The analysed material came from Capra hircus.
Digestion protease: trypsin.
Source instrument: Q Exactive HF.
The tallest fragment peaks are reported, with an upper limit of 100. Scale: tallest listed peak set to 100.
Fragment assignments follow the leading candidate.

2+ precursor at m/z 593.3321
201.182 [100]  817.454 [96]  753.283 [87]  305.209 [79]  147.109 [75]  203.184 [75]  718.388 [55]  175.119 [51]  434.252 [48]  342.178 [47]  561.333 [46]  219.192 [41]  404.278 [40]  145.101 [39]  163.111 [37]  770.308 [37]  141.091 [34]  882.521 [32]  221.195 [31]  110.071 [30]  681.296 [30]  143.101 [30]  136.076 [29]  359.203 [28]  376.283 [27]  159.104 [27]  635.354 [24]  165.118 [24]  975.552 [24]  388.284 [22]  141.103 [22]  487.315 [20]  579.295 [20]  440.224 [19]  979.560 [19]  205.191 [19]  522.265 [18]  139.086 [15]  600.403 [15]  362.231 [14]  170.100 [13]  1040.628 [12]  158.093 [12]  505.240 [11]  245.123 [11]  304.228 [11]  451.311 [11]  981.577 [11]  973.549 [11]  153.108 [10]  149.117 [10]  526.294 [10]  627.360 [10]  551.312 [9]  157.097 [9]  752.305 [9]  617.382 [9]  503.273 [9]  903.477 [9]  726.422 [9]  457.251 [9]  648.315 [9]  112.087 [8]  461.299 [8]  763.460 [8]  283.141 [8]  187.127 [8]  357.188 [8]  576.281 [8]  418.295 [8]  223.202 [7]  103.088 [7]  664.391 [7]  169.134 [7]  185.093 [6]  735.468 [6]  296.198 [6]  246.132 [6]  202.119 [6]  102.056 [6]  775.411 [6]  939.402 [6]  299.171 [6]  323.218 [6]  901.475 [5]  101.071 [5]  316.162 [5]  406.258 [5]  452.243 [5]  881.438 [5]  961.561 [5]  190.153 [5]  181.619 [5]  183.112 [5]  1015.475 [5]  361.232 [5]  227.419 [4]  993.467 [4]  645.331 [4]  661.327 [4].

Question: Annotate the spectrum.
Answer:
y1 +R 175.119
y3 +PS 359.203
y4 +Y 522.265
y5 +L 635.354
b1 +[iTRAQ8plex]-V 404.278
b2 +M[Oxidation] 551.312
b3 +L 664.391
y1-NH3 158.093
y2-NH3 245.123
y3-NH3 342.178
y4-NH3 505.240
y6-CH4SO 718.388
b2-CH4SO 487.315
b3-CH4SO 600.403
b4-CH4SO 763.460
a1 376.283
precursor-CH4SO 2+ 561.333
imm(R-NH3) 112.087
imm(Y) 136.076
cleaved tag 305.209

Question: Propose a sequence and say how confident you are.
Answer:
* [iTRAQ8plex]-VM[Oxidation]LYPSR, probability 0.98

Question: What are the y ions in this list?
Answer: y1, y3, y4 and y5.

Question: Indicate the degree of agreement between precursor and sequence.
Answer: Calculated m/z: 593.3338; error: -2.9 ppm.

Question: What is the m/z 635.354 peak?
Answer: The peak at m/z 635.354 belongs to y5, i.e. the last 5 residues (LYPSR), charge 1+.